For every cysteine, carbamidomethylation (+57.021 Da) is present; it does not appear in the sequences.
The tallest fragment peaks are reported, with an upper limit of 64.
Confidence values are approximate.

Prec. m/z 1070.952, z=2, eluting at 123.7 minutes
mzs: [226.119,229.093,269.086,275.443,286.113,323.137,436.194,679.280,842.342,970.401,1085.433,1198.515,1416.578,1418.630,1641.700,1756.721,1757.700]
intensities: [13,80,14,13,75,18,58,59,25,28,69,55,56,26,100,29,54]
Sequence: NNGVDPQSMIDQYGADTCR
Probability correct: 99%
Other contenders: nothing close
Mods: only the fixed ones
Calculated monoisotopic mass: 2139.8950 Da
Matched intensity: 86%
Backbone bonds with an ion: 11 of 18
Measured neutral mass: 2139.889 Da
Peak identities:
226.12  int. PQ
229.09  b2
269.09  b3-NH3
286.11  b3
436.19  y3
679.28  y6
842.34  y7
970.40  y8
1085.43  y9
1198.52  y10
1416.58  y12
1641.70  y14
1756.72  y15

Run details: Source organism: Pseudomonas aeruginosa PAO1. Sample conditions: material: cells; medium: M9 minimal medium; time: 16 h (mid-log phase). Peptides were generated by digestion with trypsin. The peptides were measured on Q Exactive.